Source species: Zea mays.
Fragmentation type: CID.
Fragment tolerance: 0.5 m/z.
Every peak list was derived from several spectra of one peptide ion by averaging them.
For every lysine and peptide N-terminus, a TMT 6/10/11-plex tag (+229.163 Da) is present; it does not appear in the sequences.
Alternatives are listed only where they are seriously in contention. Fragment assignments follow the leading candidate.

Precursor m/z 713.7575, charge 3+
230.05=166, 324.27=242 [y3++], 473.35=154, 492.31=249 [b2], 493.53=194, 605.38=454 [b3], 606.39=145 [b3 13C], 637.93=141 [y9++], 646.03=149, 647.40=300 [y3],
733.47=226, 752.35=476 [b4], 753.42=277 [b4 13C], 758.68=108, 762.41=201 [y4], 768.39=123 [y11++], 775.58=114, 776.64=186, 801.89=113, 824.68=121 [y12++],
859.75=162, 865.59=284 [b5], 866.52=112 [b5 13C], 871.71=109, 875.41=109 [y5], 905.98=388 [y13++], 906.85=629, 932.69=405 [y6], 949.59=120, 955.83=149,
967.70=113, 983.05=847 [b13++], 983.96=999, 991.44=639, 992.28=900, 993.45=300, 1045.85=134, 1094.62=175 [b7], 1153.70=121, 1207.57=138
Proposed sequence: VYLFLTQLGIDKDR - confident
Modified residues: only the fixed ones | Share of listed intensity explained: 46% | Bonds covered: 11 of 13 | Residues whose order the peaks leave open: T6-Q7, K12-D13